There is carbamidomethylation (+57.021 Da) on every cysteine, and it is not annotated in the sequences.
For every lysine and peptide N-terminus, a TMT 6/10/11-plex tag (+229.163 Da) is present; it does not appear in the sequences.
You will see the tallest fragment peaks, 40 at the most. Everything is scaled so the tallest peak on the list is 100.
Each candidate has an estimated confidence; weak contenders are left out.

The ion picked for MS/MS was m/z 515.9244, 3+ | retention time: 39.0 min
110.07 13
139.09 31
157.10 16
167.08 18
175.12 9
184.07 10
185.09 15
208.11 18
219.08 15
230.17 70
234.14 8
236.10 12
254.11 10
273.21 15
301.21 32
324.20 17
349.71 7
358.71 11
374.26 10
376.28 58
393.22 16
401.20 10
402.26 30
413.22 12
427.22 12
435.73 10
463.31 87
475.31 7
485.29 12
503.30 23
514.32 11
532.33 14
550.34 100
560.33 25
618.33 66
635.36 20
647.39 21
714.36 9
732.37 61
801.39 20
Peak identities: y3 550.34 | y2 463.31 | tag ion 230.17 | b4 618.33 | b5 732.37 | y1 376.28 | b1 301.21 | b2 402.26 | b3 503.30 | y4 647.39 | b6-H3PO4 801.39 | int. PS-H2O 167.08 | y4 2+ 324.20 | int. PS-CO 157.10 | int. PS 185.09 | a1 273.21 | y3-H2O 532.33 | b3-H2O 485.29 | y5-H3PO4 2+ 358.71 | a2 374.26 | b5-H2O 714.36 | a3 475.31
Candidate: ATTDNS(+79.97)PSSK
Match confidence: confident
Modified residues: phosphorylation on S6 | Share of listed intensity explained: 74% | Source protein: Neuromodulin (Gap43, P06837) | Taxon: Mus musculus | Neutral mass: 1544.751 Da

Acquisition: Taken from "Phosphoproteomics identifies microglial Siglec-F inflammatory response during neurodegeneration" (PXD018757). The biological source of the sample is Mus musculus. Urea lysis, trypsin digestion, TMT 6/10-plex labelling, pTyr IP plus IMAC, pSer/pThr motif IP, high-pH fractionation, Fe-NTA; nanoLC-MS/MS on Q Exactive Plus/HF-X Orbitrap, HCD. Digestion of the proteins employed trypsin. Fragmentation method: HCD.